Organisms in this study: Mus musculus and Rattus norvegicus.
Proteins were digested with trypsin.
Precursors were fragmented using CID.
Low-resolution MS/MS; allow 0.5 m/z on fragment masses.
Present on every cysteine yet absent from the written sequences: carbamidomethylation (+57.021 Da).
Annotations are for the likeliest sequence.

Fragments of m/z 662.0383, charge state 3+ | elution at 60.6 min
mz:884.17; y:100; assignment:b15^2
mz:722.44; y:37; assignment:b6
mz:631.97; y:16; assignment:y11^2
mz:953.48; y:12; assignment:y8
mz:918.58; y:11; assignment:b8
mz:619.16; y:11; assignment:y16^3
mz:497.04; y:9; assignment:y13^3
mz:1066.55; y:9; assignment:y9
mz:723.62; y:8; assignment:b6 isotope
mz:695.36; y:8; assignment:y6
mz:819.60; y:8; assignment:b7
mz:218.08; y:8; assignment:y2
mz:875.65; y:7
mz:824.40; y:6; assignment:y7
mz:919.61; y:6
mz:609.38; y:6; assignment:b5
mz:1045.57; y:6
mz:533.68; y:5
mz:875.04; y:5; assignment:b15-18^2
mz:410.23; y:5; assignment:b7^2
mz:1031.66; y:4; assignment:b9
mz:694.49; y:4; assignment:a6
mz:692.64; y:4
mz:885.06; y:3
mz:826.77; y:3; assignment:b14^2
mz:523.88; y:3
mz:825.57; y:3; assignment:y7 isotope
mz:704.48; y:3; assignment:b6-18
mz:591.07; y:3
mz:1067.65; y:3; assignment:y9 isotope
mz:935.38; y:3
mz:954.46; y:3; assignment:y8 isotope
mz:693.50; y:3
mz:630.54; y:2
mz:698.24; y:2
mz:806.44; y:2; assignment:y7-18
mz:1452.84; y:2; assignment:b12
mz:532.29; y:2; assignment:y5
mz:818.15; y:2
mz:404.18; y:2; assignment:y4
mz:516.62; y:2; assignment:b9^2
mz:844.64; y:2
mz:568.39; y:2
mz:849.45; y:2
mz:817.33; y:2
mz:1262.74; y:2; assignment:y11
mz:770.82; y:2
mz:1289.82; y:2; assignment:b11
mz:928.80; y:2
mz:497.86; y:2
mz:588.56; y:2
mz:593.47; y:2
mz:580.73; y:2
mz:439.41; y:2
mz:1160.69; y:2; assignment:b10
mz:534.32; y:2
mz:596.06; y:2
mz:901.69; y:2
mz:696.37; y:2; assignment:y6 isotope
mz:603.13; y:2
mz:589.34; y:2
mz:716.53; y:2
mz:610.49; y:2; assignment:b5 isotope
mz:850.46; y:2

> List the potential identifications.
{"ELRPLIPVLEEYKADAK": "99%"}

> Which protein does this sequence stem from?
Noelin (Olfm1, O88998, Mus musculus), residues 160 to 176 (other genes whose proteins hold it: 1).

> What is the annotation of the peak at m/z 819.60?
m/z 819.60 = b7; the first 7 residues (ELRPLIP), charge 1+.